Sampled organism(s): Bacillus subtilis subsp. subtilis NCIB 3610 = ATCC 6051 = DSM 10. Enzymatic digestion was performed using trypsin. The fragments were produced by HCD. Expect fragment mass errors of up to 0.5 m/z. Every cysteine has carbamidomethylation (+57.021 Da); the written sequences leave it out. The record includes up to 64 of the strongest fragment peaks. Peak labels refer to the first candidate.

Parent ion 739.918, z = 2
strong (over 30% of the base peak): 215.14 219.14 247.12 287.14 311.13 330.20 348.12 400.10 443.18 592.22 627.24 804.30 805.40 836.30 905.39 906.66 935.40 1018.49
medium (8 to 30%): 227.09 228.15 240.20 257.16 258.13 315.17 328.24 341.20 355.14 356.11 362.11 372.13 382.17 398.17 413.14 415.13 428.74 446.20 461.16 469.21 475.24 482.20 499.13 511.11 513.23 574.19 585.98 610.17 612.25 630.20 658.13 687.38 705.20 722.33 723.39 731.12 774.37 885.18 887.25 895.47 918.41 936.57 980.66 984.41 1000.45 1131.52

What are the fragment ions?
y7	804.30
y8	905.39
a2	219.14
y9	1018.49
b2	247.12
b3-H2O	330.20
y7 isotope	805.40
b3	348.12
y5	592.22
b4-H2O	443.18
b5 or y5-H2O	574.19
y10	1131.52
b4	461.16
y9-H2O	1000.45
precursor-H2O^2+	731.12

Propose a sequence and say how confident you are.
FVTLLTPDGQFLK 99%

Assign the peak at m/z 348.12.
m/z 348.12 is labelled b3, which refers to the first 3 residues (FVT), charge 1+.